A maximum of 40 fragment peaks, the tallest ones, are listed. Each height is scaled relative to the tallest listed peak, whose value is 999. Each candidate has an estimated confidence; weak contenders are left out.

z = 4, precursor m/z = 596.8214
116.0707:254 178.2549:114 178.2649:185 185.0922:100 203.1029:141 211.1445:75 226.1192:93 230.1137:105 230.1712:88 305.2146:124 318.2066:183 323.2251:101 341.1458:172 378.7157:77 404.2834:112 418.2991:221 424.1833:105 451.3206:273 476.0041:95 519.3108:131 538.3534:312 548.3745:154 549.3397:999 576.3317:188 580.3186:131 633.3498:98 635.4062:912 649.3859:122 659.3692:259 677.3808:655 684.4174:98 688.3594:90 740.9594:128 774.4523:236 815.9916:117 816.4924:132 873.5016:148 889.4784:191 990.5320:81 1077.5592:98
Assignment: (tmtpro)-VDGTPVTQGMETTQPSK(tmtpro) - 0.99
Formula: C89[13C]14H172N22[15N]4O35S
Theoretical neutral mass: 2383.2550 Da
Share of listed intensity explained: 49%
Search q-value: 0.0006
Peak labels:
185.0922: internal PS
203.1029: internal TT
226.1192: internal QP
230.1137: internal TQ
305.2146: whole tag
318.2066: y3++
404.2834: b1+
451.3206: y1+
519.3108: b2+
538.3534: y2+
576.3317: b3+
635.4062: y3+
649.3859: a4+
659.3692: b4-H2O+
677.3808: b4+
873.5016: b6+

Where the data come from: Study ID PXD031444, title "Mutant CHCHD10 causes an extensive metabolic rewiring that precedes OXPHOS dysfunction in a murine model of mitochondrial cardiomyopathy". Sample species: Mus musculus. Experimental condition: material: heart. Proteins were subjected to digestion with trypsin. MS instrument: Orbitrap Fusion Lumos | fragmentation: HCD.